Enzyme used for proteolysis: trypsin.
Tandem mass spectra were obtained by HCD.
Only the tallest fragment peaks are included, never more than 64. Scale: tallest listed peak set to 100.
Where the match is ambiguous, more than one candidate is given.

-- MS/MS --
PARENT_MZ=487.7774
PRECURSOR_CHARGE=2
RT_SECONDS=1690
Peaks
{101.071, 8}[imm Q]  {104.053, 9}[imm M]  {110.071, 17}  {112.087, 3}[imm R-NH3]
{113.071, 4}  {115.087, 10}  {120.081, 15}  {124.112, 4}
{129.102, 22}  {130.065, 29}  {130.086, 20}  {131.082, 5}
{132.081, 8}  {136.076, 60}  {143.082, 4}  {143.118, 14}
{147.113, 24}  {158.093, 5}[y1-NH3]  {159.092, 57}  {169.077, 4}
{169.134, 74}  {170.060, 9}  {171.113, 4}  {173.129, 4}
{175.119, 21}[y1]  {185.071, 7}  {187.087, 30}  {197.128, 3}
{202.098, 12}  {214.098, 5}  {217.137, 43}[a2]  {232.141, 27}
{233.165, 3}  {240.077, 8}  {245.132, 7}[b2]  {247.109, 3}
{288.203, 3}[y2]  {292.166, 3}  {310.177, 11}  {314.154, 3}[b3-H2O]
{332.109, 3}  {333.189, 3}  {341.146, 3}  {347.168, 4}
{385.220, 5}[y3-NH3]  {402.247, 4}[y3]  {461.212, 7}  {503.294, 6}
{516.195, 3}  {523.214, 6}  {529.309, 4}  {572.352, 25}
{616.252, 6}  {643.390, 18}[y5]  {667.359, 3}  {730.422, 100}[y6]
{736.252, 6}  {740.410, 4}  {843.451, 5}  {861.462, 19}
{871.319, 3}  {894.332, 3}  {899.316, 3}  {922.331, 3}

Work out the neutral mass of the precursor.
The calculation (m/z − 1.00728) × 2 returns 973.540 Da.

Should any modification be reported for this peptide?
Modifications to report: none.

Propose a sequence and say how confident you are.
{"MLSQLNLR": 0.90, "LMSQLNLR": 0.05}
The order of two neighbouring residues is in doubt.

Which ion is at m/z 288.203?
m/z 288.203, ion y2, the last 2 residues (LR), charge 1+.

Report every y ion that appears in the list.
y1, y2, y3, y5 and y6.

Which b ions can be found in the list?
b2.